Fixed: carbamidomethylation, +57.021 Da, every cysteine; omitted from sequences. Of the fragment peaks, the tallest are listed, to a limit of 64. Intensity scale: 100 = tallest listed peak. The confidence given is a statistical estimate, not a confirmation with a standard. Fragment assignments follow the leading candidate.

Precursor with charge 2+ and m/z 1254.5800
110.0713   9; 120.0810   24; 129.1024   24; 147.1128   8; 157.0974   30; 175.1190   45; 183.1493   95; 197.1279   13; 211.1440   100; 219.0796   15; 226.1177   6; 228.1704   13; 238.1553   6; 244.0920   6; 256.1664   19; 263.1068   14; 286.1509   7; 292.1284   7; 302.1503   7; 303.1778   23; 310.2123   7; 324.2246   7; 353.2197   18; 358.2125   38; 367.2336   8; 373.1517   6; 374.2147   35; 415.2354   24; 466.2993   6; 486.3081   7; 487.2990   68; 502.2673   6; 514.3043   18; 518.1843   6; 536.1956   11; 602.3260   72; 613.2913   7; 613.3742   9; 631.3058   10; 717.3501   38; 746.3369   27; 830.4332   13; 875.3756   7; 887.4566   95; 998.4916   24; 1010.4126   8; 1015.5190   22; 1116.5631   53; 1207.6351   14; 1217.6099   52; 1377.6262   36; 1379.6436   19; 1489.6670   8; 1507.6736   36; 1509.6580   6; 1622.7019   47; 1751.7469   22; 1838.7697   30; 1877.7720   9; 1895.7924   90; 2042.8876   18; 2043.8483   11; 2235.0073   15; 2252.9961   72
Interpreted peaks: nothing assigned
Peptide: none found
Observed mass: 2507.145 Da

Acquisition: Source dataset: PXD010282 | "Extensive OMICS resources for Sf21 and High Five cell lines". Species in the dataset: Spodoptera frugiperda and Trichoplusia ni. The sample: strain: Sf21; material: cells; extract: tryptic peptides, high pH reversed-phase prefractionated; method: MaxQuant Andromeda peak list, HCD FTMS. Protein cleavage by trypsin. Where isotope peaks gave a fragment's charge, it was converted to its singly charged m/z.